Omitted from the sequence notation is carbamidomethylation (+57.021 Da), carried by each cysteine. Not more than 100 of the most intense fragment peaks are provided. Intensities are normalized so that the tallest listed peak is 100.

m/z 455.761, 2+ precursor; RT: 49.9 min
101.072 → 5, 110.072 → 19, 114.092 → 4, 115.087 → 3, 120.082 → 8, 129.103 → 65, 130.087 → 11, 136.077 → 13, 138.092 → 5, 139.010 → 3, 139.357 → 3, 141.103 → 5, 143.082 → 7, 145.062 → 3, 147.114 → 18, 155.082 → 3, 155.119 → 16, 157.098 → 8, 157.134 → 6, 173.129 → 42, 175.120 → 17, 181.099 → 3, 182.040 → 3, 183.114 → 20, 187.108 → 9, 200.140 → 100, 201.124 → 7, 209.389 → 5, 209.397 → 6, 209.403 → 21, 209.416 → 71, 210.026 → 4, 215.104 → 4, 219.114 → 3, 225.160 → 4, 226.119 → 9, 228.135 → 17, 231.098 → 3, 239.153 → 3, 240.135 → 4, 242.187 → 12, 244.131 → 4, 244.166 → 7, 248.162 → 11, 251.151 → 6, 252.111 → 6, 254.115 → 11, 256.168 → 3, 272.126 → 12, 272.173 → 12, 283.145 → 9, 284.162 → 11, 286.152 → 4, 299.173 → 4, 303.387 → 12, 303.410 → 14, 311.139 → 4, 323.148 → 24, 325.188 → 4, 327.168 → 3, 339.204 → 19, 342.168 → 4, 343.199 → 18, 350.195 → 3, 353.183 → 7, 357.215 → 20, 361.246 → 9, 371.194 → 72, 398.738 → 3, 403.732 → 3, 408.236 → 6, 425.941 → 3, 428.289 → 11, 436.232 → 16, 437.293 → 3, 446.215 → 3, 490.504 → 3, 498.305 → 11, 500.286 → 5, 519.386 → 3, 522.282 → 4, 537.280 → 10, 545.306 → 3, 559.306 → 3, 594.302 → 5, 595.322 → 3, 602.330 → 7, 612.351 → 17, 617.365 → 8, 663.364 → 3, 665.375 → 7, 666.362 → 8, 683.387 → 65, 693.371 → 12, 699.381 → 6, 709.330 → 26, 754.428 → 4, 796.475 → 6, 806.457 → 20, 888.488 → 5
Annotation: 200.140 is a2, 683.387 is y6, 129.103 is y1-H2O, 323.148 is int ANH, 110.072 is imm(H), 147.114 is y1, 612.351 is y5, 228.135 is b2, 436.232 is int LANH, 130.087 is y1-NH3, 498.305 is y4, 248.162 is y2, 361.246 is y3, 666.362 is y6-NH3, 665.375 is y6-H2O, 796.475 is y7, 299.173 is b3, 595.322 is y5-NH3, 398.738 is y7++, 663.364 is b6
Putative IDs:
  NLANHLTK (confidence 99%)
Modified residues: none | Calculated monoisotopic mass: 909.5032 Da | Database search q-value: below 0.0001 | Neutral mass: 909.507 Da

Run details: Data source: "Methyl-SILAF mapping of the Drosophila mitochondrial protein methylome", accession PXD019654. The sample was taken from Drosophila melanogaster. Digestion was done with trypsin. Acquired with HCD fragmentation.